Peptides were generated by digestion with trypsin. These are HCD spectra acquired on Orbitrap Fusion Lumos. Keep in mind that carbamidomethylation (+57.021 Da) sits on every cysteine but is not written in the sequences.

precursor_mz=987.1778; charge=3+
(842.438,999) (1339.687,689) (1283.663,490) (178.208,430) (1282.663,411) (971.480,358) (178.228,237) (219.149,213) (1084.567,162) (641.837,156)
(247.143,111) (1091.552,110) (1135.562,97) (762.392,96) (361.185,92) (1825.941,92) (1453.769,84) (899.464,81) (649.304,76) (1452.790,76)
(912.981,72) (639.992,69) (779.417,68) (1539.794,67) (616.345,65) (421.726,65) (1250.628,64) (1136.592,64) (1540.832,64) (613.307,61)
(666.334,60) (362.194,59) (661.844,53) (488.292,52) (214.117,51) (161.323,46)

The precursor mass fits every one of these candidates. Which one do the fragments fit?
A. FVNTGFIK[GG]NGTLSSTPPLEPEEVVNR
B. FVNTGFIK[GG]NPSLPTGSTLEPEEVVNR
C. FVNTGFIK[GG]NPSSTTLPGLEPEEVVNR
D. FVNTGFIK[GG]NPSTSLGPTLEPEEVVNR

D fits best. Counting the matched b and y ions gives 10 for A, 10 for B, 11 for C and 15 for D.

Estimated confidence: secure, 99%
Peak identities:
- y7, 842.438
- y12, 1339.687
- y11 iso1, 1283.663
- y11, 1282.663
- y8, 971.480
- a2, 219.149
- y9, 1084.567
- y11++, 641.837
- b2, 247.143
- b7-NH3, 762.392
- b3, 361.185
- b6-NH3, 649.304
- y13, 1452.790
- y17++, 912.981
- b7, 779.417
- y14, 1539.794
- y5, 616.345
- y7++, 421.726
- b6, 666.334
- y12-NH3++, 661.844
- internal VN, 214.117